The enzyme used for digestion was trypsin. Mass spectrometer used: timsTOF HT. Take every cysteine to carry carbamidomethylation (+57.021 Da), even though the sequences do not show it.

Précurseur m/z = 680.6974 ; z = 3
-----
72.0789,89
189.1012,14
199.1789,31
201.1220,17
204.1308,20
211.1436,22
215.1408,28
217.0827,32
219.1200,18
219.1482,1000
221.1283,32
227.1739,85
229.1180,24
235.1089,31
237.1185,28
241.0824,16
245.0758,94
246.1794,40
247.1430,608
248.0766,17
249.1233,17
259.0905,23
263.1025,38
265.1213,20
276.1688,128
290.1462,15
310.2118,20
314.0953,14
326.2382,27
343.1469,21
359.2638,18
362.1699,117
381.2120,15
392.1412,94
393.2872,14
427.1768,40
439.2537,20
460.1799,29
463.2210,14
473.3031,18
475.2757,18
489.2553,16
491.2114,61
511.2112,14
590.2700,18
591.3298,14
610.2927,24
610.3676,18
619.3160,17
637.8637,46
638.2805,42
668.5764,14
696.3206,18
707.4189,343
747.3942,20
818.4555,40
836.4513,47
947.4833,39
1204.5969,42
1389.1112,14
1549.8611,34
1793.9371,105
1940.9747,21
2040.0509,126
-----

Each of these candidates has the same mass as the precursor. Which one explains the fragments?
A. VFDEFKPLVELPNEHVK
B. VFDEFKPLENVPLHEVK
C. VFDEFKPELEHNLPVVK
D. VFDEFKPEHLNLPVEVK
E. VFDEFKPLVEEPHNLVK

E
Number of matched b and y ions: 11 for A, 11 for B, 10 for C, 10 for D and 15 for E.

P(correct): 0.99
Labelled peaks: 246.1794 is y2+; 359.2638 is y3+; 473.3031 is y4+; 610.3676 is y5+; 707.4189 is y6+; 836.4513 is y7+; 637.8637 is y11++; 1549.8611 is y13+; 1793.9371 is y15+; 1940.9747 is y16+; 247.1430 is b2+; 362.1699 is b3+; 491.2114 is b4+; 638.2805 is b5+; 947.4833 is b16++; 818.4555 is y7-H2O+; 219.1482 is a2+; 201.1220 is internal VE-CO; 211.1436 is internal PL; 217.0827 is internal DE-CO; 229.1180 is internal VE; 235.1089 is internal FD-CO; 241.0824 is internal EE-H2O; 245.0758 is internal DE; 259.0905 is internal EE; 263.1025 is internal FD; 276.1688 is internal FK; 310.2118 is internal PLV; 392.1412 is internal FDE; 439.2537 is internal PLVE; 72.0789 is V immonium